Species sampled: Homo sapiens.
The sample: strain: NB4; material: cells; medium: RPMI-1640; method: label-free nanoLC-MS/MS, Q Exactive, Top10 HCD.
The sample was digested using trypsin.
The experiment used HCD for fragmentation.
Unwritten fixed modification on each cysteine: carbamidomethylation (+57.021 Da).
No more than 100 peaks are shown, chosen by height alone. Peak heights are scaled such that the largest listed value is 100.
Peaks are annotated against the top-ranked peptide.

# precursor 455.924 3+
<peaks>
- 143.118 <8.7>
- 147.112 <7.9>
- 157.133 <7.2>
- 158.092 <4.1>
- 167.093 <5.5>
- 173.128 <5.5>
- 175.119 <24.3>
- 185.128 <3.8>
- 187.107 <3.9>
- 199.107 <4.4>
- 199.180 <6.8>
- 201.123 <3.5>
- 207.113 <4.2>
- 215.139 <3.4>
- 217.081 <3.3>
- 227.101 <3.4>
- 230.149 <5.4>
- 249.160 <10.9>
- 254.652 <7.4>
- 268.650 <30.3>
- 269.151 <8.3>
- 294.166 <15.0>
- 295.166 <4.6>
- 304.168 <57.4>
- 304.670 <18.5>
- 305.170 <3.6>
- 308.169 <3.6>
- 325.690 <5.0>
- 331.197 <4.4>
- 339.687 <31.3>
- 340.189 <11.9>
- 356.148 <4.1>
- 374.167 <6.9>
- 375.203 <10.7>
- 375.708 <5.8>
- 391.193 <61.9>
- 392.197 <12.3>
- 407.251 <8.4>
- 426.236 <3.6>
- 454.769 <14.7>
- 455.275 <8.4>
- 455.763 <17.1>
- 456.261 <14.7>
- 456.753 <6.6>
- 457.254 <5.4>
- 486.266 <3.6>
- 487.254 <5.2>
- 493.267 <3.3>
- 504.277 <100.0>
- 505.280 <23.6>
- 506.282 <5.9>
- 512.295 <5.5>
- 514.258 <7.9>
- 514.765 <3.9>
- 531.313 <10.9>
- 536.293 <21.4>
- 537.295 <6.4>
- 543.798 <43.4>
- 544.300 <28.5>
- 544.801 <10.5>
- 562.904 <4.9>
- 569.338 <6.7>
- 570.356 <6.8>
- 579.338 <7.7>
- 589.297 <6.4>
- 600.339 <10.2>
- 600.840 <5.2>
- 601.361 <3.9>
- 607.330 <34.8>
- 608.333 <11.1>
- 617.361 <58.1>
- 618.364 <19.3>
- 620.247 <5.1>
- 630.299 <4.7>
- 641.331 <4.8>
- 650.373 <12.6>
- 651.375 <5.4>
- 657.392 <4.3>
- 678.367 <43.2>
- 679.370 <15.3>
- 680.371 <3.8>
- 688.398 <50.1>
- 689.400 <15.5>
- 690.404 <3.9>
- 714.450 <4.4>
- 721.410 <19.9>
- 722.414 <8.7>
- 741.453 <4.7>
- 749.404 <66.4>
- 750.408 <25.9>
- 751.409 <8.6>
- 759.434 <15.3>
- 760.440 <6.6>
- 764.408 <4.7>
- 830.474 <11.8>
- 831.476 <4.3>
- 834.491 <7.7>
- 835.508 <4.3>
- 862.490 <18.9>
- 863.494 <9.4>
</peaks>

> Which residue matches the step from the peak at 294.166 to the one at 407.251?
They sit 113.085 apart, and that matches leucine or isoleucine (L/I) (residue mass 113.084).

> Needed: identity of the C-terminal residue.
R, arginine.

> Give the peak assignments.
m/z 157.133: int. AL-CO
m/z 158.092: y1-NH3
m/z 173.128: int. LS-CO
m/z 175.119: y1
m/z 185.128: int. AL
m/z 201.123: int. LS
m/z 217.081: int. SE
m/z 268.650: b4²⁺
m/z 269.151: b4²⁺+i
m/z 294.166: b2
m/z 295.166: b5-H2O²⁺
m/z 304.168: b5²⁺
m/z 304.670: b5²⁺+i
m/z 305.170: b5²⁺+2i
m/z 339.687: b6²⁺
m/z 340.189: b6²⁺+i
m/z 374.167: y3-NH3
m/z 375.203: b7²⁺
m/z 375.708: b7²⁺+i
m/z 391.193: y3
m/z 392.197: y3+i
m/z 407.251: b3
m/z 486.266: y4-H2O
m/z 487.254: y4-NH3
m/z 504.277: y4
m/z 505.280: y4+i
m/z 506.282: y4+2i
m/z 536.293: b4
m/z 537.295: b4+i
m/z 579.338: a5
m/z 600.339: y5-NH3
m/z 607.330: b5
m/z 608.333: b5+i
m/z 617.361: y5
m/z 618.364: y5+i
m/z 650.373: a6
m/z 651.375: a6+i
m/z 678.367: b6
m/z 679.370: b6+i
m/z 680.371: b6+2i
m/z 688.398: y6
m/z 689.400: y6+i
m/z 690.404: y6+2i
m/z 721.410: a7
m/z 722.414: a7+i
m/z 749.404: b7
m/z 750.408: b7+i
m/z 751.409: b7+2i
m/z 759.434: y7
m/z 760.440: y7+i
m/z 830.474: y8
m/z 831.476: y8+i
m/z 834.491: a8
m/z 862.490: b8
m/z 863.494: b8+i

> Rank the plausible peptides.
- RHLEAAALLSER (prob. 0.99)

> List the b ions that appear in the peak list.
b2, b3, b4, b5, b6, b7 and b8.

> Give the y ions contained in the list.
y1, y3, y4, y5, y6, y7 and y8.

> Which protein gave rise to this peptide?
tRNA (adenine(58)-N(1))-methyltransferase non-catalytic subunit TRM6 (TRMT6, Q9UJA5), residues 356 to 367.